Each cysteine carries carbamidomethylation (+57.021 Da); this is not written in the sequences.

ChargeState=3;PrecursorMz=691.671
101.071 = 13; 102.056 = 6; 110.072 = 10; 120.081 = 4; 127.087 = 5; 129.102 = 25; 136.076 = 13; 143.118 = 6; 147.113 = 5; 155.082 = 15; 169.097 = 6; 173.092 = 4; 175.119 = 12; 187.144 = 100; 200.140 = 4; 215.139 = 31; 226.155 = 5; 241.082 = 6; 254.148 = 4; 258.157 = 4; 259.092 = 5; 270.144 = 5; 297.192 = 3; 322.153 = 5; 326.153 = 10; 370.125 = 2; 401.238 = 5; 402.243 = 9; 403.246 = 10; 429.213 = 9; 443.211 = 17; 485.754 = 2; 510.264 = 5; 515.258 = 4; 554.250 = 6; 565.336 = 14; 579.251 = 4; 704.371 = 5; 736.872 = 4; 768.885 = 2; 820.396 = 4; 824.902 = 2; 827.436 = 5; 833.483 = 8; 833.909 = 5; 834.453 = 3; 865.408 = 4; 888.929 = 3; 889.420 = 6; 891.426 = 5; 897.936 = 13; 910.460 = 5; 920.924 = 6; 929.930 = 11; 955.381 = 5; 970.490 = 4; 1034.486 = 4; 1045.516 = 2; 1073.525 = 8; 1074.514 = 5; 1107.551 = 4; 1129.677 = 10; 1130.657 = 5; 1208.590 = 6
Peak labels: immonium Q 101.071 | immonium E 102.056 | immonium H 110.072 | y_1 175.119 | a_2 187.144 | b_2 215.139 | y_2-CH4SO 258.157 | y_2 322.153 | b_8-NH3++ 443.211 | int KTHE[+14.0157] 510.264 | y_4-CH4SO 515.258 | y_4 579.251 | y_6 820.396 | y_7-CH4SO 827.436 | y_14++ 865.408 | y_7 891.426 | y_15-CH4SO++ 897.936 | y_15-H2O++ 920.924 | y_15++ 929.930 | y_8-CH4SO 970.490 | y_8 1034.486 | y_9-CH4SO 1107.551 | y_10-CH4SO 1208.590
Putative IDs:
  TLEEEAKTHE[+14.0157]AQIQEM[+15.9949]R [favoured, 80%]
Measured neutral mass: 2071.991 Da

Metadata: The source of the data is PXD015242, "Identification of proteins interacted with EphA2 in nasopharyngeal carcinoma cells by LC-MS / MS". The sample analysed here came from Homo sapiens. Recorded for this sample: strain: 5-8F nasopharyngeal carcinoma cell line; material: cell lysate; health: nasopharyngeal carcinoma; extract: anti-EphA2 co-immunoprecipitate, SDS-PAGE in-gel tryptic digest. Enzymatic digestion was performed using trypsin. Instrument: Q Exactive, HCD.